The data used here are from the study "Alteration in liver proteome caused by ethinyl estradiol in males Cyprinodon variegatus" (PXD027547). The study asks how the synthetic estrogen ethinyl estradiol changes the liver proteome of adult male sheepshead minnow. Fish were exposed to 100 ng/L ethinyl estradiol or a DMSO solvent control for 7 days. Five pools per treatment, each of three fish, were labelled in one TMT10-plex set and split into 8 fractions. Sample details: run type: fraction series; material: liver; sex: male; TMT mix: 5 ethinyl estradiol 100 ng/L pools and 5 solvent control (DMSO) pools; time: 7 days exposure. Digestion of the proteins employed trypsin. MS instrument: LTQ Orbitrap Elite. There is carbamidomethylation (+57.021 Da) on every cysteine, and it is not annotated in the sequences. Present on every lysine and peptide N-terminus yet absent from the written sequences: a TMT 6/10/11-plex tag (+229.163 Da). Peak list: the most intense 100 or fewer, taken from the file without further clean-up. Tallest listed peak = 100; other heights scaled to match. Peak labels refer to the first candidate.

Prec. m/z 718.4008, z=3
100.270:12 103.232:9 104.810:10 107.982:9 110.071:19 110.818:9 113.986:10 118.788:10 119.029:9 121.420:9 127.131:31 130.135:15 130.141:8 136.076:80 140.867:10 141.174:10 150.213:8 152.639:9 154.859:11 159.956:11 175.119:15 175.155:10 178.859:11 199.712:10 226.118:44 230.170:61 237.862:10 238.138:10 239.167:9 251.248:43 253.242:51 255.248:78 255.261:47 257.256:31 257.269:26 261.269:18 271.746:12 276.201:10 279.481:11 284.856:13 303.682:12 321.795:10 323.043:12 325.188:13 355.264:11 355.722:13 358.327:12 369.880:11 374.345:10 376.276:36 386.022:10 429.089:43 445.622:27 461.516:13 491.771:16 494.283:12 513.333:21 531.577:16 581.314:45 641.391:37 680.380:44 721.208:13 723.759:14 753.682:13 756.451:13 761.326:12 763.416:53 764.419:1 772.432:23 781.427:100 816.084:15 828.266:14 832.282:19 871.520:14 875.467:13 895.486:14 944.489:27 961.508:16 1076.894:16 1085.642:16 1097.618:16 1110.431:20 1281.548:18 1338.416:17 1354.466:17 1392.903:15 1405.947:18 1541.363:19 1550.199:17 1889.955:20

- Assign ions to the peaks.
  y1 +K (376.276), y2 +H (513.333), y4 +GA (641.391), y5 +M (772.432), b2 +TY (494.283), b3 +S (581.314), b4 +V (680.380), b5 +T (781.427), b6 +Y (944.489), y7-NH3++ (491.771), b5-H2O (763.416), internal PQV (325.188), H immonium (110.071), Y immonium (136.076), cleaved tag (230.170), reporter ion (127.131), reporter ion (130.135), reporter ion (130.141), b5-H2O M+1 (764.419)

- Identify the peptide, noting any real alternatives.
  TYSVTYIPQVMGAHK
Posterior probability: 99%

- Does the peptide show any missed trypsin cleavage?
  Missed sites: 0.

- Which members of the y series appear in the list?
  y1, y2, y4 and y5.

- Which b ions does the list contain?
  b2, b3, b4, b5 and b6.